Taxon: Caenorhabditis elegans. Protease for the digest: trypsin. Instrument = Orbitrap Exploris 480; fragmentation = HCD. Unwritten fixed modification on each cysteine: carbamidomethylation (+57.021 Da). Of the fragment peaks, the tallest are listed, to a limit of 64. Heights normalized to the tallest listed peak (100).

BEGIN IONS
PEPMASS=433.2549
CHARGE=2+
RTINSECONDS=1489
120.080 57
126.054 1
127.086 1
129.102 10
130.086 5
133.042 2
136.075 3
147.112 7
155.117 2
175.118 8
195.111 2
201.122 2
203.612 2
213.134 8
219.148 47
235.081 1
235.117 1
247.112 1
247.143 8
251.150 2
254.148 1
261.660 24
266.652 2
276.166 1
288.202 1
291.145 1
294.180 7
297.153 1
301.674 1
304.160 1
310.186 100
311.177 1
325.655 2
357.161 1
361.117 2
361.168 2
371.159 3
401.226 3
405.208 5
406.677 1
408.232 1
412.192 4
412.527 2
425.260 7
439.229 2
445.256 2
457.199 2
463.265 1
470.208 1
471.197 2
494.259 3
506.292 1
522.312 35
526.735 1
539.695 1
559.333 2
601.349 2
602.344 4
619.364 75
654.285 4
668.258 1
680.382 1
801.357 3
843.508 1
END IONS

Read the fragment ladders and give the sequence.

The precursor's neutral mass is 864.495 Da, given m/z 433.2549 and charge 2+.

y ions, from the C-terminus, starting at water plus a proton (19.018):
y1 175.118: +156.100 = R
y2 288.202: +113.084 = L/I
y3 425.260: +137.058 = H
y4 522.312: +97.052 = P
y5 619.364: +97.052 = P
MH+ minus the last y ion: 246.14 = a gap consistent with F + V

Partial sequence: <gap 246.14>PPHLR. L = Leu or Ile.

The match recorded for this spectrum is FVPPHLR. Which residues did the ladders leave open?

246.14 = FV (calculated 246.137)
Its calculated mass is 864.497 Da, and the precursor gives 864.495.

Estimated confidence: 98%
Peak identities: 120.08 [Imm-F]; 175.12 [y1]; 195.11 [internal PP]; 219.15 [a2]; 235.12 [internal PH]; 247.14 [b2]; 251.15 [internal HL]; 261.66 [y4(2+)]; 288.20 [y2]; 294.18 [internal VPP]; 301.67 [y5-17(2+)]; 310.19 [y5(2+)]; 408.23 [y3-17]; 425.26 [y3]; 445.26 [internal PPHL]; 522.31 [y4]; 602.34 [y5-17]; 619.36 [y5]